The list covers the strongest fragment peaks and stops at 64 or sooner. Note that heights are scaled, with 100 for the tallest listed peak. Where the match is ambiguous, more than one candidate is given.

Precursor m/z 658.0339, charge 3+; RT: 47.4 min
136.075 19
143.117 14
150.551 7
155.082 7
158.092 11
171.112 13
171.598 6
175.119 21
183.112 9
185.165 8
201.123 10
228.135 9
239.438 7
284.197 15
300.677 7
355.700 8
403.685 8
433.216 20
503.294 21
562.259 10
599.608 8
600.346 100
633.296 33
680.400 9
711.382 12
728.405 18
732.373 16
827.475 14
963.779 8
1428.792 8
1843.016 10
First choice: EVKLVEYGGGLVQPGASLR
Confidence: very likely
Formula: C88H146N24O27
Cleavages seen: 5 of 18
Cleavage: one end was not made by the enzyme
Residues whose order the peaks leave open: E1-L11, G15-L18
Matched peaks:
175.119  y1
503.294  y5
600.346  y6
300.677  y6++
728.405  y7
827.475  y8
158.092  y1-NH3
711.382  y7-NH3
355.700  y7-H2O++
680.400  b6-H2O
201.123  a2
143.117  int. GL-CO
155.082  int. PG
171.112  int. GL
228.135  int. VQ
136.075  immonium Y

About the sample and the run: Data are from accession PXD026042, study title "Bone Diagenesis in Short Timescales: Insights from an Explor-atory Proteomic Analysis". The origin of the sample is Rattus rattus. Bone decalcified in 10% formic acid; the insoluble pellet was extracted with guanidine hydrochloride, buffer-exchanged, reduced, alkylated, trypsin-digested and C18-desalted; nanoLC-MS/MS on a Q Exactive Plus with a top-10 DDA method. Proteolysis: trypsin.